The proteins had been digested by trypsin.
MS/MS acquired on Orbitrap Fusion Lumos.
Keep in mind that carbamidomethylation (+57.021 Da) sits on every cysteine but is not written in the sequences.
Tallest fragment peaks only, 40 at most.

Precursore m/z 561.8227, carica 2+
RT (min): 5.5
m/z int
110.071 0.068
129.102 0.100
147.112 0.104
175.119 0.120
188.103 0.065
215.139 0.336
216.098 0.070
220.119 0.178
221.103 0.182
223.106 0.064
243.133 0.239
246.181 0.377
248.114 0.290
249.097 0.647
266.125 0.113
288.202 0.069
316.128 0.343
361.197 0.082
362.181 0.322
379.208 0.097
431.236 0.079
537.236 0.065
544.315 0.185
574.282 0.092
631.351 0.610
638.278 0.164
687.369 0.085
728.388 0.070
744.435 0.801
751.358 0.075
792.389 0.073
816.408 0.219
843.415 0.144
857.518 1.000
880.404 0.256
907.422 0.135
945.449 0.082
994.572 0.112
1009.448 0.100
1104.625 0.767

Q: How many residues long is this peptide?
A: It has 9 residues.

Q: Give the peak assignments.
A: Imm-H = 110.071, y1 = 175.119, b2-H2O = 248.114, b2-NH3 = 249.097, b2 = 266.125, b3-H2O = 361.197, b3-NH3 = 362.181, b3 = 379.208, y3 = 431.236, y4 = 544.315, y5 = 631.351, y6 = 744.435, y7 = 857.518, y8 = 994.572

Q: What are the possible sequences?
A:
- QHLLSLQQR	99%

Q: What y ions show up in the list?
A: y1, y3, y4, y5, y6, y7 and y8.

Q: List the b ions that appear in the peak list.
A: b2 and b3.

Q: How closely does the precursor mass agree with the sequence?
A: Computed m/z 561.8225, giving +0.3 ppm error.

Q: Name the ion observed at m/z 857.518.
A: What appears at m/z 857.518 is y7, namely the last 7 residues (LLSLQQR), charge 1+.